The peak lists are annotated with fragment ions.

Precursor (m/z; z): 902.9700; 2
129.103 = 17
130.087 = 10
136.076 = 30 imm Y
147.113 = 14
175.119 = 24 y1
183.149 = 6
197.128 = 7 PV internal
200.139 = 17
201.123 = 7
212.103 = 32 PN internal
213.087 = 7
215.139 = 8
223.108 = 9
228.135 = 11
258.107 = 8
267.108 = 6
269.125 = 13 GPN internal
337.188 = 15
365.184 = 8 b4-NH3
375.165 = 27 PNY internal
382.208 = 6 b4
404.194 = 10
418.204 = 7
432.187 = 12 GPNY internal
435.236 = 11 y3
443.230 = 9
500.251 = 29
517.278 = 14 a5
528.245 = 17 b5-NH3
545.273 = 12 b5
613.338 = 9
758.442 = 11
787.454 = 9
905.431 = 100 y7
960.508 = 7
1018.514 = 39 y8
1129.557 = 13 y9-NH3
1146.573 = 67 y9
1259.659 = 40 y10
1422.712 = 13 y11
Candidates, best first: {"LGPNYIQLPVNC[Carbamidomethyl]PYR isolated at M+1": "probable, 90%"}
PTMs: carbamidomethylation on C12
Calculated mass: 1802.9138 Da
Matched intensity: 68%
Bond coverage: 7 of 14
Precursor neutral mass: 1803.925 Da (M+1 peak)
Order taken from the database: L1-N4, P9-C12, P13-Y14

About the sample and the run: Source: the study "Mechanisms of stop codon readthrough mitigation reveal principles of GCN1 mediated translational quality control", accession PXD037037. Species listed for the study: Caenorhabditis elegans and Homo sapiens. Digestion enzyme: trypsin. Spectra from Q Exactive HF, fragmentation method HCD.